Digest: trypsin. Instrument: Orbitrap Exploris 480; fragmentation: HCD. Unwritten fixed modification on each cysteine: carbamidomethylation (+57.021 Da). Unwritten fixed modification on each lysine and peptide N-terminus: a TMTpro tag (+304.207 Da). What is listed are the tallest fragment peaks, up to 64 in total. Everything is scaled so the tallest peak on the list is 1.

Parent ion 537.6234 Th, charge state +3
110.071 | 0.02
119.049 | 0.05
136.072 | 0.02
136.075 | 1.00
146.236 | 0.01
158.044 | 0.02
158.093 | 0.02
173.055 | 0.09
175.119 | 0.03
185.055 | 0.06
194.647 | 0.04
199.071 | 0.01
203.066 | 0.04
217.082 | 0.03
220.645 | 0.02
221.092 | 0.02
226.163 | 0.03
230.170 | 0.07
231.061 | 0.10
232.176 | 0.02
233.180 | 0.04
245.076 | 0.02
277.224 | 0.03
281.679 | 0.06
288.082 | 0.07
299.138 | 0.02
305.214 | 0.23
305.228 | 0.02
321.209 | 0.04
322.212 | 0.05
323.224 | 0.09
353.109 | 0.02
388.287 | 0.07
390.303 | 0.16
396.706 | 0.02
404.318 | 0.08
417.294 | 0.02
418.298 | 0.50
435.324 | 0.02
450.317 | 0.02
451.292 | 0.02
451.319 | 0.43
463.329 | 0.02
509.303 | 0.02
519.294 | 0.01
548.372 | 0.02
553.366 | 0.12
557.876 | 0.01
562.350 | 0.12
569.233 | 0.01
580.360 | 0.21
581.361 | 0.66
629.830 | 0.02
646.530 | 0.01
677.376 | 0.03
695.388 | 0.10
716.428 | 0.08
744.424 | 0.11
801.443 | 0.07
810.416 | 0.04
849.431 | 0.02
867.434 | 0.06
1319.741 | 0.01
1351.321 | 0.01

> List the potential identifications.
LYYGDDEK [99%]

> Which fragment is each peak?
- 136.075: immonium Y
- 173.055: GD internal
- 203.066: DD-CO internal
- 217.082: DE-CO internal
- 221.092: YG internal
- 226.163: y1++
- 231.061: DD internal
- 245.076: DE internal
- 281.679: y2-H2O++
- 288.082: GDD internal
- 305.214: whole tag
- 390.303: a1
- 396.706: y4-H2O++
- 418.298: b1
- 451.319: y1
- 553.366: a2
- 562.350: y2-H2O
- 580.360: y2
- 581.361: b2
- 677.376: y3-H2O
- 695.388: y3
- 716.428: a3
- 744.424: b3
- 801.443: b4
- 810.416: y4
- 849.431: y5-H2O
- 867.434: y5

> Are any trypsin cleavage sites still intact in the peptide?
Missed sites: 0.

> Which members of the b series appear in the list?
b1, b2, b3 and b4.